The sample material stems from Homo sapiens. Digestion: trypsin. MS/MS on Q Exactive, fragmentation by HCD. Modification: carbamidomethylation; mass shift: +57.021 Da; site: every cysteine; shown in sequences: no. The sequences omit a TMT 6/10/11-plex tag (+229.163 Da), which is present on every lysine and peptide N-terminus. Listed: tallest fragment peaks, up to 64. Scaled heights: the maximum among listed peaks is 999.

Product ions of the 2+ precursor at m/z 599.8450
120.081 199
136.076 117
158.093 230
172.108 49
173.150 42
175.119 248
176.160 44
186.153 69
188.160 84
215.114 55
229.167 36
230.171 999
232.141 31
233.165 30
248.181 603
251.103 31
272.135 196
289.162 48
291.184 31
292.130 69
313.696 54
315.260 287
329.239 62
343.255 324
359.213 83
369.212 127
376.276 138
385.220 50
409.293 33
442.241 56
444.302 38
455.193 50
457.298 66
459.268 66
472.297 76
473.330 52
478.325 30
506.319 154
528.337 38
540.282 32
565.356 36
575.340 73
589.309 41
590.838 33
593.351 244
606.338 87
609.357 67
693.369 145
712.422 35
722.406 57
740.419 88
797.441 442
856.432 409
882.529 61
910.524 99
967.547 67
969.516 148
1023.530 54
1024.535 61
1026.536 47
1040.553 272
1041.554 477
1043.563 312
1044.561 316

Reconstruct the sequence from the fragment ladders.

Precursor at m/z 599.8450 and 2+, hence neutral mass 1197.675 Da.

y ions in order from the C-terminus, measured from water plus a proton (19.018):
y1 175.119: +156.101 = R
y2 232.141: +57.022 = G
y3 289.162: +57.021 = G
y5 459.268: +170.106 = a gap, perhaps A + V, or G + L/I
y6 606.338: +147.070 = F
y7 693.369: +87.031 = S
y8 856.432: +163.063 = Y
The gap from the last y ion to the whole peptide (MH+) is 342.25, which corresponds to L/I with the terminal +229.16

b ladder as read from the N-terminus, with a proton (1.007) as the base:
b1 343.255: +342.248 = L/I with the terminal +229.16
b2 506.319: +163.064 = Y
b3 593.351: +87.032 = S
b4 740.419: +147.068 = F
b5 797.441: +57.022 = G
b6 910.524: +113.083 = L/I
b7 967.547: +57.023 = G
From the end of the b ladder to the whole peptide (MH+, less water): 213.13 = a gap, perhaps G + R, or N + V

The matching sequence is IYSFGLGGR, which has a calculated mass of 1197.671 Da. The steps do not tell L from I, so the letters chosen there are not shown by the ladders.

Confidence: 99%
Fragment matches: {"imm F": 120.081, "imm Y": 136.076, "y1-NH3": 158.093, "y1": 175.119, "y2-NH3": 215.114, "cleaved tag": 230.171, "y2": 232.141, "int(YS)": 251.103, "y3-NH3": 272.135, "y3": 289.162, "int(SFG)": 292.130, "a1": 315.260, "b1": 343.255, "y4-NH3": 385.220, "y5-NH3": 442.241, "int(YSFG)": 455.193, "y5": 459.268, "a2": 478.325, "b2": 506.319, "a3": 565.356, "b3-H2O": 575.340, "y6-NH3": 589.309, "parent-H2O++": 590.838, "b3": 593.351, "y6": 606.338, "y7": 693.369, "a4": 712.422, "b4-H2O": 722.406, "b4": 740.419, "b5": 797.441, "y8": 856.432, "a6": 882.529, "b6": 910.524, "b7": 967.547}